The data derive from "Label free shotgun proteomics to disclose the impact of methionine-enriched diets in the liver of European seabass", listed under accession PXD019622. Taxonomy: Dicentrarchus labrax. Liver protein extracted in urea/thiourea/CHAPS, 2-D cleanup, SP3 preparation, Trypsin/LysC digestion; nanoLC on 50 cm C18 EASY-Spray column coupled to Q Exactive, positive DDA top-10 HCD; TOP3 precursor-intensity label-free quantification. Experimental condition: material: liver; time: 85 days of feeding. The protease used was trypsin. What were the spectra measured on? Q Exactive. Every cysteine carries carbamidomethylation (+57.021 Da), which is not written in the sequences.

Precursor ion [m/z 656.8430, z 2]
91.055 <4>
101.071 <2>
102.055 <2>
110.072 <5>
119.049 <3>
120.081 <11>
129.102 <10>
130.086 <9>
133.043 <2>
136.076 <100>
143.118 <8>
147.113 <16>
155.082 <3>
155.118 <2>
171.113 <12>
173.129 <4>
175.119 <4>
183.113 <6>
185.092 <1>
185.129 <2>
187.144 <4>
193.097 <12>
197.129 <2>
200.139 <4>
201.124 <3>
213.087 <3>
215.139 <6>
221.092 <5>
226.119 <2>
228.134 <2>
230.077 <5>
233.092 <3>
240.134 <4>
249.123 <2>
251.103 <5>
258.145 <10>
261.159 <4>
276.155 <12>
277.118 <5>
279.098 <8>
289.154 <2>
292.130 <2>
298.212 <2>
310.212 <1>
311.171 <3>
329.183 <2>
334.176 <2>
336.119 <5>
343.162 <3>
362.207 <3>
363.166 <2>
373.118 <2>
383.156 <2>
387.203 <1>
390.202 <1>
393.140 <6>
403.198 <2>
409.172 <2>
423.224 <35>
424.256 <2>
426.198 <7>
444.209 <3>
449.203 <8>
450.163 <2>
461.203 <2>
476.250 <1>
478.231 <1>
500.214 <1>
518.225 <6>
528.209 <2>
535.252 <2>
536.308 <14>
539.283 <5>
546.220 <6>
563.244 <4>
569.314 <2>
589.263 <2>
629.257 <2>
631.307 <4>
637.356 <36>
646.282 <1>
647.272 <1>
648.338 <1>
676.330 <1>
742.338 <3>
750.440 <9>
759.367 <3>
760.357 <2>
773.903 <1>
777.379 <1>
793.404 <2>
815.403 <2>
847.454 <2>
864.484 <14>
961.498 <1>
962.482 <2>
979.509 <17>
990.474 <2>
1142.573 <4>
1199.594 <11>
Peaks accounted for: 102.06 immonium E; 120.08 immonium F; 129.10 y1-18; 130.09 y1-17; 136.08 immonium Y; 143.12 a2; 147.11 y1; 171.11 b2; 187.14 IT-28 internal; 193.10 GY-28 internal; 197.13 IT-18 internal; 200.14 NI-28 internal; 215.14 IT internal; 221.09 GY internal; 228.13 NI internal; 230.08 DN internal; 249.12 FE-28 internal; 251.10 YD-28 internal; 258.15 y2-18; 261.16 IF internal; 276.16 y2; 277.12 FE internal; 279.10 YD internal; 311.17 NIT-18 internal; 329.18 NIT internal; 334.18 b3; 336.12 GYD internal; 343.16 DNI internal; 362.21 TIF internal; 390.20 IFE internal; 393.14 YDN internal; 423.22 y3; 444.21 DNIT internal; 449.20 b4; 450.16 GYDN internal; 535.25 a5; 536.31 y4; 546.22 b5-17; 563.24 b5; 637.36 y5; 648.34 a6; 676.33 b6; 750.44 y6; 759.37 b7-18; 760.36 b7-17; 777.38 b7; 847.45 y7-17; 864.48 y7; 961.50 y8-18; 962.48 y8-17; 979.51 y8; 1142.57 y9; 1199.59 y10
Top hit: LGYDNITIFEK (99%)
Mods: none
Precursor error: +0.3 ppm
Matched intensity: 79%
Bonds covered: 10 of 10
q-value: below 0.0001
Neutral mass: 1311.671 Da
Probable co-eluting peptide: YQALLIPDCPGALNDLAHSGSLHR, charge 4, m/z 655.33; its peaks: 175.12 y1; 292.13 b2; 363.17 b3; 476.25 b4; 569.31 y5; 793.40 y7